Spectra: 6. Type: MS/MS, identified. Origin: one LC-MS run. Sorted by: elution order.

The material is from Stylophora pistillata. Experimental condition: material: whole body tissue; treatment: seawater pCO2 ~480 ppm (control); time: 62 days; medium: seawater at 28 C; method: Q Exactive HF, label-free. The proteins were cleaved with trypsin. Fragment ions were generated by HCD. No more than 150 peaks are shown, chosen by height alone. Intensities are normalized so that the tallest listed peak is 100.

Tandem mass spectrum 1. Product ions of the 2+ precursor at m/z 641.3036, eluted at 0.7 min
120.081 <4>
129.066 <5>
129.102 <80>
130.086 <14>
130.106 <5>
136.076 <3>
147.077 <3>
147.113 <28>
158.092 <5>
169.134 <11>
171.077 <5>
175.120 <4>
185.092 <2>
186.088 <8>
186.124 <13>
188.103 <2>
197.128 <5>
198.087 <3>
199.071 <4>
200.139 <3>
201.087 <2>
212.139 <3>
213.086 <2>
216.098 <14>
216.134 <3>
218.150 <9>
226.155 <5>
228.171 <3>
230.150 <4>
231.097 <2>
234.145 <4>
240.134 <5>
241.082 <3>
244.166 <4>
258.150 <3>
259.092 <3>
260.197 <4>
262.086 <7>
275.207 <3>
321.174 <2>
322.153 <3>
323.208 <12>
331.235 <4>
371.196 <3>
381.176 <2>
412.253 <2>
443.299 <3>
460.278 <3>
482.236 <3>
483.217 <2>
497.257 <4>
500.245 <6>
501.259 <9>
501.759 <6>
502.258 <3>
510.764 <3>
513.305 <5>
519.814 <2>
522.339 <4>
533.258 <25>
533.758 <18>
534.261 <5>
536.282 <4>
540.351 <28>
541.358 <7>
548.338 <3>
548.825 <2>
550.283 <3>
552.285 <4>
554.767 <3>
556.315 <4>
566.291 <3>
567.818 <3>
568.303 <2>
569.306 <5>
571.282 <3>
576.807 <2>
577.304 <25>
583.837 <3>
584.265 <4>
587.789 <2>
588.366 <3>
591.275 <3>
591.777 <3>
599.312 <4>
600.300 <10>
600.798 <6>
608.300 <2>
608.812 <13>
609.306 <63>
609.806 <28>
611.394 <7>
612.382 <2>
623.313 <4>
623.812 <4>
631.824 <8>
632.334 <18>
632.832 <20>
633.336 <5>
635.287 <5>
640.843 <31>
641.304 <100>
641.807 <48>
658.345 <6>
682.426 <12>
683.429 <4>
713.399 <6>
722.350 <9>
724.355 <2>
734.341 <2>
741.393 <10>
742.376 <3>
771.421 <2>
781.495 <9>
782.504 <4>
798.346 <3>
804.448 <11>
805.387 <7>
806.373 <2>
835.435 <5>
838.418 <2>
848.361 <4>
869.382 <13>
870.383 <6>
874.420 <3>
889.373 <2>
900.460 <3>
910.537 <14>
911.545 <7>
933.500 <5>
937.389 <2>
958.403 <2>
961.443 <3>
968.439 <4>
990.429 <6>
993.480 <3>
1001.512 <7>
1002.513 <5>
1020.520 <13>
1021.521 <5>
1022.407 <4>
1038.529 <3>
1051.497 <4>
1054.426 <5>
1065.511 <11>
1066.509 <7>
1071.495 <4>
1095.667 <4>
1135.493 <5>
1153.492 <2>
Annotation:
precursor^2+: 641.304
y1-H2O: 129.102
precursor-CH4SO^2+: 609.306
precursor^2+ iso1: 641.807
precursor-CH4SO^2+ iso1: 609.806
y1: 147.113
y1-NH3: 130.086
y9: 1020.520
y7: 804.448
b3: 262.086
b11: 1135.493
y9 iso1: 1021.521
y1-H2O iso1: 130.106
b10: 1022.407
b11-CH4SO: 1071.495
y3: 331.235
y2: 260.197
b3-CH4SO: 198.087
y9^2+: 510.764
y4: 460.278
y5: 588.366
First choice: GGM[+15.9949]SESEKEALK 90%
Mass error: +0.6 ppm; Organism: Stylophora pistillata

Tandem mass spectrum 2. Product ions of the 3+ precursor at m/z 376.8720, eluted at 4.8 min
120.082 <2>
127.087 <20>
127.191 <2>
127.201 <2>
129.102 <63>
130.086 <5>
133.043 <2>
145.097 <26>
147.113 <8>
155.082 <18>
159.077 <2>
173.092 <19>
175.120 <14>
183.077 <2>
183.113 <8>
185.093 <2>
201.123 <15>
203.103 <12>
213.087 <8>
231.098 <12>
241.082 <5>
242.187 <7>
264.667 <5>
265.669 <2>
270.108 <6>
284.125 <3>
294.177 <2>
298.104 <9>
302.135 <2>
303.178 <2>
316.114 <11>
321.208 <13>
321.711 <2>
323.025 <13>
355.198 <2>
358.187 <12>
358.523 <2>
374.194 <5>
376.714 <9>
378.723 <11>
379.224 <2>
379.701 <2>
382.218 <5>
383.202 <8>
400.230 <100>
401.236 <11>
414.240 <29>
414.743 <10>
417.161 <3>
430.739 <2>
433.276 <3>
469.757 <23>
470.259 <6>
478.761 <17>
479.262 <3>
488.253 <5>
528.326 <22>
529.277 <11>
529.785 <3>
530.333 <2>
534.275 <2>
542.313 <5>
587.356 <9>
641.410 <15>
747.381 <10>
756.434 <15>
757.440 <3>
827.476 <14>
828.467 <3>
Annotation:
y3: 400.230
y7^2+: 414.240
a2: 145.097
y8-H2O^2+: 469.757
y4: 528.326
b2: 173.092
b2-H2O: 155.082
y8^2+: 478.761
y5: 641.410
y6: 756.434
y1: 175.120
y7: 827.476
y5^2+: 321.208
internal-TE-CO: 203.103
internal-TE: 231.098
y3 iso1: 401.236
internal-EAD: 316.114
y6^2+: 378.723
y7^2+ iso1: 414.743
internal-EAD-H2O: 298.104
internal-TE-H2O: 213.087
y3-NH3: 383.202
internal-LK: 242.187
y8-H2O^2+ iso1: 470.259
y4^2+: 264.667
y3-H2O: 382.218
internal-TEAD: 417.161
y6 iso1: 757.440
y8^2+ iso1: 479.262
b3-H2O: 284.125
y6^2+ iso1: 379.224
y5^2+ iso1: 321.711
b3: 302.135
y2: 303.178
First choice: ATEADLKPQR 99%
Mass error: +0.6 ppm; Organism: Stylophora pistillata

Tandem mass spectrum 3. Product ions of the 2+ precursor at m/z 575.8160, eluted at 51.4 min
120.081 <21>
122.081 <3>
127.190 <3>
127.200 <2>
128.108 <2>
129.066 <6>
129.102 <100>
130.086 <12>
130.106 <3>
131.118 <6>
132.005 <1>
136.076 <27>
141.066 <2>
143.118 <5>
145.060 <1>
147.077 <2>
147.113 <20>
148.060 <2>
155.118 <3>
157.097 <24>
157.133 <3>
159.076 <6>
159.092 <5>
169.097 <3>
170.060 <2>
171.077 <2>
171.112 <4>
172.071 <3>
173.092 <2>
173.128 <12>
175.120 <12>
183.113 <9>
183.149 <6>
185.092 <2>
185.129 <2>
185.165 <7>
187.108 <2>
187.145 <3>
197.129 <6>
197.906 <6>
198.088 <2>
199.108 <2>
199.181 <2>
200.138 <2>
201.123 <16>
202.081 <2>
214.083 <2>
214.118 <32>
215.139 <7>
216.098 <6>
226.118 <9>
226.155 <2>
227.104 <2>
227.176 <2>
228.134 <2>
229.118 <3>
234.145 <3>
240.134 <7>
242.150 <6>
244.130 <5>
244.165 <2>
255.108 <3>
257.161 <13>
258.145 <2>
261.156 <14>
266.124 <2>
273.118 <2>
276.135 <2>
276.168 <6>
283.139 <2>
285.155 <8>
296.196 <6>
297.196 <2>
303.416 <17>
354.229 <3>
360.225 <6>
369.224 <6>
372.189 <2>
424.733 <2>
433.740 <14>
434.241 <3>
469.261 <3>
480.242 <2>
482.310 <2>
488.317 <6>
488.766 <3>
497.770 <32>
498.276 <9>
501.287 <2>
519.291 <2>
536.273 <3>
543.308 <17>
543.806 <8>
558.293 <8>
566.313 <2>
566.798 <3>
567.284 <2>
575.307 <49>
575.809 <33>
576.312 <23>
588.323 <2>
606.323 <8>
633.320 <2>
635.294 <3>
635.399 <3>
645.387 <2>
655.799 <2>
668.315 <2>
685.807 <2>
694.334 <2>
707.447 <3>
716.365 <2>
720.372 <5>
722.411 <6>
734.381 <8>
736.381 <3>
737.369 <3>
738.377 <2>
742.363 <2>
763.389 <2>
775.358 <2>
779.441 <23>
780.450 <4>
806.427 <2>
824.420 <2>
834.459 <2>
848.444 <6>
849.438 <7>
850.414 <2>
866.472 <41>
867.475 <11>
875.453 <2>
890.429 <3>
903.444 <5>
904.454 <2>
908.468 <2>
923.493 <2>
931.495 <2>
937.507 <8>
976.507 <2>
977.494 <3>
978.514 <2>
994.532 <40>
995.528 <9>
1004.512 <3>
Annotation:
a2: 129.102
y8: 866.472
y10: 994.532
y10^2+: 497.770
b3: 214.118
b2: 157.097
y7: 779.441
immonium F: 120.081
y1: 147.113
y8^2+: 433.740
y2: 261.156
a4: 257.161
y1-NH3: 130.086
y8 iso1: 867.475
y10 iso1: 995.528
y10^2+ iso1: 498.276
b4: 285.155
y9: 937.507
y8-NH3: 849.438
internal-GAS: 216.098
y4: 488.317
internal-GA: 129.066
y3: 360.225
internal-AS: 159.076
y2-NH3: 244.130
y7 iso1: 780.450
b11: 1004.512
y8^2+ iso1: 434.241
y9^2+: 469.261
y10-H2O^2+: 488.766
a2 iso1: 130.106
internal-GASG: 273.118
internal-GAS-H2O: 198.088
internal-VGA: 228.134
y8-H2O^2+: 424.733
b5: 372.189
internal-AS-H2O: 141.066
internal-SG: 145.060
First choice: GVGASGSFKVNK 99%
Mass error: +2.8 ppm; Organism: Stylophora pistillata

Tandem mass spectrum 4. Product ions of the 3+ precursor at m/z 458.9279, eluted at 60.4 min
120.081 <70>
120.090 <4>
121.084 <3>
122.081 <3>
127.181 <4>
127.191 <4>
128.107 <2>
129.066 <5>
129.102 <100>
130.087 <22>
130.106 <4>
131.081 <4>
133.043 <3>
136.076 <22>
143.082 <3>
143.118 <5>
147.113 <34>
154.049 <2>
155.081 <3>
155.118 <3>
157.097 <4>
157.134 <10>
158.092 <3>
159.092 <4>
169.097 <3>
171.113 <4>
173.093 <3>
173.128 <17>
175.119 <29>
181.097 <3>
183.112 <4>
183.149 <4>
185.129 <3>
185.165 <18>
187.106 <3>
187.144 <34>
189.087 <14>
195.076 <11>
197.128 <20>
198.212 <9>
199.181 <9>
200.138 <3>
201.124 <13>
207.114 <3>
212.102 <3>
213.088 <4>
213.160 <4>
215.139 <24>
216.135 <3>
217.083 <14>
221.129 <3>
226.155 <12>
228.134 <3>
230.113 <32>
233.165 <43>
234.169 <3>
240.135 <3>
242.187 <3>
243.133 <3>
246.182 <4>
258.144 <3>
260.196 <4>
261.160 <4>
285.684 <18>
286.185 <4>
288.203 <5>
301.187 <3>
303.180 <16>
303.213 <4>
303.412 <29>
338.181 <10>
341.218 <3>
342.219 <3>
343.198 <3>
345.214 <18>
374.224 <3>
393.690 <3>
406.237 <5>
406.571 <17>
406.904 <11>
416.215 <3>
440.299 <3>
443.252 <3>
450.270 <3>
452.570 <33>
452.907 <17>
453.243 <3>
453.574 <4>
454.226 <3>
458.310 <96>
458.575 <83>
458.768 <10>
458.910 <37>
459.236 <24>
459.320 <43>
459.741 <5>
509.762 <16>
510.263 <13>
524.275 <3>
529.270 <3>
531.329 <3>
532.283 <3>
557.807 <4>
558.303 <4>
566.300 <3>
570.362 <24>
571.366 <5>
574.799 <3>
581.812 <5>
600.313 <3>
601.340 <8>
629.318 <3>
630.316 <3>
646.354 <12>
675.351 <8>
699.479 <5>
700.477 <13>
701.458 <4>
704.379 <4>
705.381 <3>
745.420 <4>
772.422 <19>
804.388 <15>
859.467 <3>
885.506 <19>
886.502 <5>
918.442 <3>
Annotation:
y1-H2O: 129.102
immonium F: 120.081
a2: 233.165
y1: 147.113
y5: 570.362
y1-NH3: 130.087
y7: 772.422
y8: 885.506
y5^2+: 285.684
y3: 345.214
y8 iso1: 886.502
y5 iso1: 571.366
b2: 261.160
y1-H2O iso1: 130.106
y10^2+: 557.807
y5^2+ iso1: 286.185
y6^2+: 343.198
y8^2+: 443.252
a2 iso1: 234.169
immonium F iso1: 121.084
First choice: FITQISDPKPTK 99%
Mass error: +4.7 ppm; Organism: Stylophora pistillata

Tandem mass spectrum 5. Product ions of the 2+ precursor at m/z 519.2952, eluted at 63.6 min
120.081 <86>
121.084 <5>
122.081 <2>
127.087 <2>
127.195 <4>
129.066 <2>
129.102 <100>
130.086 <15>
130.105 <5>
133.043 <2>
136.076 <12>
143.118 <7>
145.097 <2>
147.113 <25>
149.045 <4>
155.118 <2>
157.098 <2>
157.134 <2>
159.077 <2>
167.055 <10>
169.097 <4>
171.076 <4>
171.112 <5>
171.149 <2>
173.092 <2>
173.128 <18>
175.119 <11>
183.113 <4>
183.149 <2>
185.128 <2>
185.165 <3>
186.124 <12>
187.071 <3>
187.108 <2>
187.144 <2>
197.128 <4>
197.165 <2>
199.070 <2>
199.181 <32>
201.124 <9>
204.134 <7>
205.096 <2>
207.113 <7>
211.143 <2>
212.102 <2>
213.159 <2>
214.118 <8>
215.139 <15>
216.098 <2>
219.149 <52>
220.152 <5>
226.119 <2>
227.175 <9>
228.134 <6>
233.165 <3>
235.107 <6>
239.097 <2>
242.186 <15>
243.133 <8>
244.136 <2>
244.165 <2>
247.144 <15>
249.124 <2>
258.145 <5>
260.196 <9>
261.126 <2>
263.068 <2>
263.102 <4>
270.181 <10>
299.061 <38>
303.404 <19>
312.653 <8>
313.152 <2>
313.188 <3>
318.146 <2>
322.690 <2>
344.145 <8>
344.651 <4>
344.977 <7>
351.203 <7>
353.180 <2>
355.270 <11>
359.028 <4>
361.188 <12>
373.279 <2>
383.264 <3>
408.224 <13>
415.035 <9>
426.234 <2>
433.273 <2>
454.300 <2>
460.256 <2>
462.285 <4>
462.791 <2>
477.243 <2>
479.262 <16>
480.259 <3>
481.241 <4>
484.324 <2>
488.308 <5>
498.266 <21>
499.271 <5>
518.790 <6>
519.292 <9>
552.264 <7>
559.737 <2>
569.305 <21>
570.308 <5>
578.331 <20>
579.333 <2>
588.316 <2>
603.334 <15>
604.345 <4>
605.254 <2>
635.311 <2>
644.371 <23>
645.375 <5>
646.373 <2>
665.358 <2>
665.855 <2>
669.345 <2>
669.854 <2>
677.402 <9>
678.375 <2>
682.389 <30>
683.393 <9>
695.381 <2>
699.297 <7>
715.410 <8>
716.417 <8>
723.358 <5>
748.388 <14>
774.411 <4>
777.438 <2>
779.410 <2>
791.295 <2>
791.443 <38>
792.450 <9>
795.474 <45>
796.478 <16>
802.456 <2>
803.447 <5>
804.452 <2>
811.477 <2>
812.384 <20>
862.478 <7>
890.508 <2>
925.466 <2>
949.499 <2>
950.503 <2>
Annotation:
y1-H2O: 129.102
immonium F: 120.081
a2: 219.149
y8: 791.443
y1: 147.113
y6: 578.331
y5: 479.262
y1-NH3: 130.086
b2: 247.144
y4: 408.224
y2-H2O: 186.124
b3: 361.188
internal-VVA: 270.181
y8 iso1: 792.450
precursor^2+: 519.292
y7: 677.402
y2: 204.134
y3: 351.203
internal-VAG: 228.134
immonium F iso1: 121.084
y1-H2O iso1: 130.105
a2 iso1: 220.152
y8-NH3: 774.411
internal-VNV: 313.188
y9: 890.508
y6 iso1: 579.333
y2-NH3: 187.108
b4: 460.256
First choice: FVNVVAGFGK 99%
Mass error: +5.1 ppm; Organism: Stylophora pistillata

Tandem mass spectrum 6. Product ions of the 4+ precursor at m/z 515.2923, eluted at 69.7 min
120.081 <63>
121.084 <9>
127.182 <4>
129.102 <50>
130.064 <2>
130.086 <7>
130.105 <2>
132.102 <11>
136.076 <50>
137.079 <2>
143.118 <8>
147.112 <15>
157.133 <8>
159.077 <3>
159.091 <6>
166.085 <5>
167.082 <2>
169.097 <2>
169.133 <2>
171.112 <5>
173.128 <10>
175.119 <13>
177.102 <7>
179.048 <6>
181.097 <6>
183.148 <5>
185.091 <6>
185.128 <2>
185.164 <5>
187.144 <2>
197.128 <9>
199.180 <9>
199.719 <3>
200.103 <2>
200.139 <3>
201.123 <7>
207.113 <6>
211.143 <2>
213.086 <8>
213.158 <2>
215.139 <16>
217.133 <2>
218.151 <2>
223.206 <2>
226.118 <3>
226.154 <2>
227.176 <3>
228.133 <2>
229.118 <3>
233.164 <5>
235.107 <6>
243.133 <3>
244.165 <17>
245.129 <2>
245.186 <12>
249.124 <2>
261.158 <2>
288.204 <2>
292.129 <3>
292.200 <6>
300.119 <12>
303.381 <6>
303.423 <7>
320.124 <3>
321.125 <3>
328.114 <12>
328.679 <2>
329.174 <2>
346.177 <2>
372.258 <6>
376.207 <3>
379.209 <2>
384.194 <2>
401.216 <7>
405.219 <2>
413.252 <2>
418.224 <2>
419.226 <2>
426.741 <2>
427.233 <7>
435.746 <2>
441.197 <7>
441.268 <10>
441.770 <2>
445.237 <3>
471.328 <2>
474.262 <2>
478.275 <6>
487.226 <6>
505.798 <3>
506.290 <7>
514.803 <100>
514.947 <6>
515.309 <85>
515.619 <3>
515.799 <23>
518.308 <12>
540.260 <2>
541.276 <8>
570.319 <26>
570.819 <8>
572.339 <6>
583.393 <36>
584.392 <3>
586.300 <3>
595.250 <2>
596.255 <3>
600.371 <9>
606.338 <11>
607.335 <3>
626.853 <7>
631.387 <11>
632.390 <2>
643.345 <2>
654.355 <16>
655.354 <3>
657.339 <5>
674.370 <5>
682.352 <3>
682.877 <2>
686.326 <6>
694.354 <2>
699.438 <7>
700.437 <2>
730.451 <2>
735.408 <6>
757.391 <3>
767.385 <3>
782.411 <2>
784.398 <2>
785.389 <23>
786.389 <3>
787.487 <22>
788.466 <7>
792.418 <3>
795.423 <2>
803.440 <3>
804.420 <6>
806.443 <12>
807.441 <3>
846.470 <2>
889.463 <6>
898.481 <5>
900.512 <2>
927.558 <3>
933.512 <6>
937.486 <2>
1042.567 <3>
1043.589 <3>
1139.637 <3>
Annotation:
y1-H2O: 129.102
immonium Y: 136.076
y10^2+: 570.319
y2: 244.165
y1: 147.112
b8: 806.443
internal-PDD: 328.114
y17^3+: 606.338
internal-LVEV: 441.268
y5: 600.371
y10^2+ iso1: 570.819
y1-NH3: 130.086
y11^2+: 626.853
internal-LPDD: 441.197
y6: 699.438
b6: 572.339
b7: 735.408
y3: 372.258
b8 iso1: 807.441
y8: 927.558
y10: 1139.637
y9: 1042.567
y2-H2O: 226.154
y4: 471.328
y1-H2O iso1: 130.105
immonium Y iso1: 137.079
y6 iso1: 700.437
First choice: KIGATTYALPDDLVEVKPK 99%
Mass error: -0.4 ppm; Organism: Stylophora pistillata